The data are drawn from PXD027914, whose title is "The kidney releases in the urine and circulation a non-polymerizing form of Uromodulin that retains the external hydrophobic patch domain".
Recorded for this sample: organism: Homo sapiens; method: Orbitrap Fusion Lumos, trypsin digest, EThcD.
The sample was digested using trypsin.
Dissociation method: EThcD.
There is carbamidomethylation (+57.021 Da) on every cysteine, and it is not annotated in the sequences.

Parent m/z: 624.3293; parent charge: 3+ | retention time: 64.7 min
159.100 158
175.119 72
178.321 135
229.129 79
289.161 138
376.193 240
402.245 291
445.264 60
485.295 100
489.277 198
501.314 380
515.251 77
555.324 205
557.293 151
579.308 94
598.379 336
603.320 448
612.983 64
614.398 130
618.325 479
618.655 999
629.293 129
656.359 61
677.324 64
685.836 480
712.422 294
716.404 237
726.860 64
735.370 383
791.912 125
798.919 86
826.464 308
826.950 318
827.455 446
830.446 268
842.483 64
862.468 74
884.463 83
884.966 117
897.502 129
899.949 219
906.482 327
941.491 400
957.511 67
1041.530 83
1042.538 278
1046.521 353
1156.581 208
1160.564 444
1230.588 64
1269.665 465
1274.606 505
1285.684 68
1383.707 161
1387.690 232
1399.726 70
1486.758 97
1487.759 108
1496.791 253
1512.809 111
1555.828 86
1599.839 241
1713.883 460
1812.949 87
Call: SDRLNLNTDNNLVINR
Posterior probability: 99%
Molecular formula: C76H131N27O28 | Calculated monoisotopic mass: 1869.9657 Da | Intensity explained: 86% | Cleavages seen: 15 of 15 | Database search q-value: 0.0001 | Order not fixed by the main ion series: none
Assigned peaks: 618.655 (p-NH3³⁺) | 1274.606 (c11) | 685.836 (b12²⁺) | 618.325 (p-H2O³⁺) | 1269.665 (z11) | 1713.883 (c15) | 603.320 (c5) | 827.455 (z14²⁺ 13C) | 1160.564 (c10) | 941.491 (z8) | 735.370 (b13²⁺) | 501.314 (y4) | 1046.521 (c9) | 598.379 (z5) | 826.950 (z14²⁺) | 826.464 (z7) | 712.422 (z6) | 402.245 (y3) | 1042.538 (z9) | 830.446 (c7) | 1496.791 (z13) | 1599.839 (c14) | 376.193 (c3) | 716.404 (c6) | 1387.690 (c12) | 1156.581 (z10) | 489.277 (c4) | 1383.707 (z12) | 159.100 (z1) | 289.161 (y2) | 614.398 (y5) | 629.293 (b11²⁺) | 791.912 (b14²⁺) | 884.966 (z15²⁺ 13C) | 1512.809 (y13) | 1487.759 (c13 13C) | 485.295 (z4) | 1486.758 (c13) | 1041.530 (y9-NH3) | 884.463 (z15²⁺) | 515.251 (b9²⁺) | 175.119 (y1) | 1399.726 (y12) | 1285.684 (y11) | 957.511 (y8) | 677.324 (b12-NH3²⁺) | 726.860 (b13-NH3²⁺) | 842.483 (y7)